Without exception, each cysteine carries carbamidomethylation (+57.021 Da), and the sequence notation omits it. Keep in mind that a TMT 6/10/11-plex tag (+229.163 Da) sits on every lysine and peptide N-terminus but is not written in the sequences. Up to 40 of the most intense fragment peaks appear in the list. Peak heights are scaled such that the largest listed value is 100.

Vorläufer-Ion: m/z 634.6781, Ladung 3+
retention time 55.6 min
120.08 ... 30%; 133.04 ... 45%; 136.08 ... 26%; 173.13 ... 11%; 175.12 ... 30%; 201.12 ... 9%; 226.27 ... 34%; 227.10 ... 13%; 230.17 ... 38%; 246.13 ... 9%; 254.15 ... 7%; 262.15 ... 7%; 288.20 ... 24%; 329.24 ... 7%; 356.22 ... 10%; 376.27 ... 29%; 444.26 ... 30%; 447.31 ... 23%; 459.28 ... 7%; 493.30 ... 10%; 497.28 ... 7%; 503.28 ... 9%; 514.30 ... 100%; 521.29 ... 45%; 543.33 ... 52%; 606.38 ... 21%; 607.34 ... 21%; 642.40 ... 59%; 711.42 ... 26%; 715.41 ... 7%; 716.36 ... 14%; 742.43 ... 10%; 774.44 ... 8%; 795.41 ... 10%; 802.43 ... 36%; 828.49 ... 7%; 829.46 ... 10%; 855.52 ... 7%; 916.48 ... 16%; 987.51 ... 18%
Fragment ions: 175.12 (y1+) | 288.20 (y2+) | 514.30 (y4+) | 716.36 (y6+) | 829.46 (y7+) | 916.48 (y8+) | 987.51 (y9+) | 329.24 (b1+) | 444.26 (b2+) | 543.33 (b3+) | 642.40 (b4+) | 802.43 (b5+) | 497.28 (y4-NH3+) | 774.44 (a5+) | 173.13 (internal SL-CO) | 201.12 (internal SL) | 227.10 (internal PE) | 133.04 (imm(C(cam))) | 230.17 (whole tag)
Assignment: VDVVCLASLSDPELR
Assignment confidence: 0.99
Alternative assignments: nothing close
PTMs: only the fixed ones; Theoretical neutral mass: 1901.0131 Da; Intensity explained: 60%; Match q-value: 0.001; Protein: Integrator complex subunit 2 (INTS2, Q9H0H0); Location: 29-43; Protein's organism: Homo sapiens; Neutral mass: 1901.012 Da; Stretches of unproven order: S10-D11, P12-E13

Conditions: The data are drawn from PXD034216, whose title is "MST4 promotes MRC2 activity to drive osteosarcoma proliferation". Biological source: Homo sapiens. Proteolysis was carried out with trypsin. Spectra were recorded on Orbitrap Fusion using HCD fragmentation.